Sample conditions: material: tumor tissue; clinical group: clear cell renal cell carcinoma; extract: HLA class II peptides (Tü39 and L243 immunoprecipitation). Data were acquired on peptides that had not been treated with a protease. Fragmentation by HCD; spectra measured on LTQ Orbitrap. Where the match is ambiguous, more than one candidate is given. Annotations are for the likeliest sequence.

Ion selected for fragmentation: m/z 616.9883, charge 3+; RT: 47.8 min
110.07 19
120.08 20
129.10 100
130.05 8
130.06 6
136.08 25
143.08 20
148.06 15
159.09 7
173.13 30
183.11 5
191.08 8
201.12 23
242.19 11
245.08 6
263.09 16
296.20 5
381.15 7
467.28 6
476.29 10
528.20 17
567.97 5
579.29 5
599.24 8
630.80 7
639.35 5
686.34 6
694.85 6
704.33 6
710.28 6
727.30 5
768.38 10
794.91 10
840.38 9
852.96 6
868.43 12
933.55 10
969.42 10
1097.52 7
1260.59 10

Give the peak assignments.
148.06,y1+
263.09,y2+
528.20,y5+
599.24,y6+
727.30,y7+
840.38,y8+
969.42,y9+
1097.52,y10+
1260.59,y11+
630.80,y11++
704.33,y12++
768.38,y13++
868.43,y15++
579.29,y15+++
201.12,b2+
130.05,y1-H2O+
245.08,y2-H2O+
710.28,y7-NH3+
183.11,b2-H2O+
296.20,b3-H2O+
173.13,a2+
242.19,internal LK
381.15,internal HGAD
476.29,internal SLKF
110.07,imm(H)
120.08,imm(F)
136.08,imm(Y)

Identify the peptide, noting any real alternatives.
ISLKFYKELQAHGADE [0.99]